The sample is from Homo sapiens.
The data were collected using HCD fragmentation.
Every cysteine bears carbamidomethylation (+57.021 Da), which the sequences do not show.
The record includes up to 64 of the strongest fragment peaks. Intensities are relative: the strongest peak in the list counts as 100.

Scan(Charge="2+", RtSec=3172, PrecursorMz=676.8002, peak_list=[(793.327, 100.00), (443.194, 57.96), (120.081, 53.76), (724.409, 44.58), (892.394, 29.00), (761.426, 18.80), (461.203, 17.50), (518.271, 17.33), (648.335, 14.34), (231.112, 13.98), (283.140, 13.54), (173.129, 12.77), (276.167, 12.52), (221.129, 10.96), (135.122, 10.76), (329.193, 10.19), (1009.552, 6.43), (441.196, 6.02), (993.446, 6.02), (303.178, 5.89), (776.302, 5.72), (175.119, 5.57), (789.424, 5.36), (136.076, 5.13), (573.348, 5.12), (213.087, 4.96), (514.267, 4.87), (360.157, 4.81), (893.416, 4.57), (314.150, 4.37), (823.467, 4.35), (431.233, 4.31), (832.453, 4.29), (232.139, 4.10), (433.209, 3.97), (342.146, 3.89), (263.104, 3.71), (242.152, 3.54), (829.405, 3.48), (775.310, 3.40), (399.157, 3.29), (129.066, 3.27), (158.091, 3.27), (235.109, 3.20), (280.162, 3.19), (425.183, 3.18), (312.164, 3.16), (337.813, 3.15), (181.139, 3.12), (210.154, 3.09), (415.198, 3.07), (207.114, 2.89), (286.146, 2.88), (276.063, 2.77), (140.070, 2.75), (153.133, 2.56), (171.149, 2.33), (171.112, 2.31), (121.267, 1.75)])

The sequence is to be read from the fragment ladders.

The precursor at m/z 676.8002, charge 2+, has a neutral mass of 1351.586 Da.

Take water plus a proton (19.018) as the start and read the y series from the C-terminus:
y1 175.119: +156.101 = R
y2 232.139: +57.020 = G
y3 303.178: +71.039 = A
y4 431.233: +128.055 = Q
y5 518.271: +87.038 = S
y7 793.327: +275.056 = possibly C(+57.02) + D (order not shown)
y8 892.394: +99.067 = V
y9 993.446: +101.052 = T
Last y ion to whole peptide (MH+): 359.15 = a gap that this step does not resolve

b ladder from the N-terminus, baseline proton = 1.007:
b2 213.087: +212.080 = possibly D + P (order not shown)
b3 360.157: +147.070 = F
b4 461.203: +101.046 = T

That gives [212.080 Da]FTV[275.056 Da]SQAGR; these steps do not settle the rest.

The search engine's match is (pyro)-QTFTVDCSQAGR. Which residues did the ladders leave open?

(pyro)-QT accounts for the 212.080 gap (calc. 212.080).
DC(cam) accounts for the 275.056 gap (calc. 275.058).
Its calculated mass is 1351.583 Da, and the precursor gives 1351.586.

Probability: 99%
Assigned peaks: y_1 (175.119); y_2 (232.139); y_3 (303.178); y_4 (431.233); y_5 (518.271); y_7 (793.327); y_8 (892.394); y_9 (993.446); b_2 (213.087); b_3 (360.157); b_4 (461.203); y_1-17 (158.091); y_3-17 (286.146); y_7-18 (775.310); y_7-17 (776.302); b_3-18 (342.146); b_4-18 (443.194); a_4 (433.209); int. AG (129.066); int. DC (276.063); imm F (120.081)